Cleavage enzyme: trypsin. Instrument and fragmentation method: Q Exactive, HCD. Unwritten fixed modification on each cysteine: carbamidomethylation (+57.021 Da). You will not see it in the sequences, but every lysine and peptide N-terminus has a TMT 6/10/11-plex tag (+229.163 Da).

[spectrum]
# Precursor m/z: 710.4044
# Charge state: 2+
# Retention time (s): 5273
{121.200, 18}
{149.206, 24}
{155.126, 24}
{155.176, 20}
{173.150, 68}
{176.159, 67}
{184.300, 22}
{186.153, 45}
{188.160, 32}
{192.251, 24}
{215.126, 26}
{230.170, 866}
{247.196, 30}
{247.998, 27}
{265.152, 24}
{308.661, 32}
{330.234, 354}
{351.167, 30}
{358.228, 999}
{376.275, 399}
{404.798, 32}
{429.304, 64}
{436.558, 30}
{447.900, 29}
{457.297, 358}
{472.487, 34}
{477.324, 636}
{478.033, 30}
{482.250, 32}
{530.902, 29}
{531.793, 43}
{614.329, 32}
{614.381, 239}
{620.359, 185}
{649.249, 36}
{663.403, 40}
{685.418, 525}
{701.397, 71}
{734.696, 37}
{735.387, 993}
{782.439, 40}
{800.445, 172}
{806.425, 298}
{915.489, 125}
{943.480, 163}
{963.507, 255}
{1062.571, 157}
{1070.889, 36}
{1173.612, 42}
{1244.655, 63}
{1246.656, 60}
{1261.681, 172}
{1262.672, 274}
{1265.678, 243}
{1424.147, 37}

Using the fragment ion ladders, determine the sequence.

With m/z 710.4044 and charge 2+, the precursor has a neutral mass of 1418.794 Da.

Reading the y ions from the C-terminus, with water plus a proton (19.018) as the start:
y1 376.275: +357.257 = K(+229.16)
y2 477.324: +101.049 = T
y3 614.381: +137.057 = H
y4 685.418: +71.037 = A
y5 800.445: +115.027 = D
y6 963.507: +163.062 = Y
y7 1062.571: +99.064 = V
Final y -> MH+: 357.23 = Q with the terminal +229.16

Reading the b ions from the N-terminus, with a proton (1.007) as the start:
b1 358.228: +357.221 = Q with the terminal +229.16
b2 457.297: +99.069 = V
b3 620.359: +163.062 = Y
b4 735.387: +115.028 = D
b5 806.425: +71.038 = A
b6 943.480: +137.055 = H
Subtract the last b ion from the whole peptide (MH+, less water): 458.31 = a mass that would fit K(+229.16) + T

Record: peptide QVYDAHTK, matched; mass 1418.792 Da, calculated.

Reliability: 0.99
Assignments:
230.170	cleaved tag
330.234	a1
358.228	b1
376.275	y1
429.304	a2
457.297	b2
477.324	y2
531.793	y7 2+
614.381	y3
620.359	b3
685.418	y4
701.397	p-H2O 2+
735.387	b4
782.439	y5-H2O
800.445	y5
806.425	b5
915.489	a6
943.480	b6
963.507	y6
1062.571	y7